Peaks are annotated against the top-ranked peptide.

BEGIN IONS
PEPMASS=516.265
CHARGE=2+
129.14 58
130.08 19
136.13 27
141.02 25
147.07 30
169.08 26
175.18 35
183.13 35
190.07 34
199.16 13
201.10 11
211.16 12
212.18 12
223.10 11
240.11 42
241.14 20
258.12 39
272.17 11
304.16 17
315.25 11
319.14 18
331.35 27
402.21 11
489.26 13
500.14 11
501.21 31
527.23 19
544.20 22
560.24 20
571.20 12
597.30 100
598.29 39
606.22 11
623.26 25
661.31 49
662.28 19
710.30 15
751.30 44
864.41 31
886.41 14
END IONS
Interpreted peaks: y1 +R at 175.18 | y2 +E at 304.16 | y5 +PLM[Oxidation] at 661.31 | y5(2+) at 331.35 | b2 +EQ at 258.12 | b2-18 at 240.11 | b6-18 at 710.30 | y5 isotope at 662.28
Peptide call: EQIPLM[Oxidation]ER
Conf.: secure, 99%
Mods: oxidation on M6
Explained intensity: 24%
From protein: Methylmalonic aciduria type A homolog, mitochondrial (Mmaa, Q8C7H1)
Protein's organism: Mus musculus
Neutral mass: 1030.515 Da
Order not shown by the fragments: E1-Q2, P4-M6

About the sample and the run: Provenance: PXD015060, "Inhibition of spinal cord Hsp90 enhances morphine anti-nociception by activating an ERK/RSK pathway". Taxonomy: Mus musculus. Sample details: material: spinal cord lysate; extract: SDS-PAGE gel slice, in-gel trypsin digest. Spectrometer: Orbitrap Fusion Lumos. Expect fragment mass errors of up to 0.5 m/z.